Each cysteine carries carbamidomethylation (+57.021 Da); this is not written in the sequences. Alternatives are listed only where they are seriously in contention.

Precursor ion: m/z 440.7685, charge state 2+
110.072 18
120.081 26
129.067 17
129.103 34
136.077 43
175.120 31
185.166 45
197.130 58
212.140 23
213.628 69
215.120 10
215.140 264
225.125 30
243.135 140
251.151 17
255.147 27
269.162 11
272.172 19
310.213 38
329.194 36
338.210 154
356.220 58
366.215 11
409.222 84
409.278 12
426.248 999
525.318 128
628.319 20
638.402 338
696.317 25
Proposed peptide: EILVPGPR, probability 99%
Elemental formula: C40H69N11O11 | Theoretical neutral mass: 879.5178 Da | Cleavages seen: 6 of 7 | Measured neutral mass: 879.522 Da
Fragment annotation: 175.120 is y1, 272.172 is y2, 329.194 is y3, 426.248 is y4, 213.628 is y4²⁺, 525.318 is y5, 638.402 is y6, 243.135 is b2, 356.220 is b3, 255.147 is y2-NH3, 409.222 is y4-NH3, 225.125 is b2-H2O, 338.210 is b3-H2O, 215.140 is a2, 197.130 is internal VP, 310.213 is internal LVP

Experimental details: Organism: Homo sapiens. Proteolysis: trypsin. Frag. method: HCD.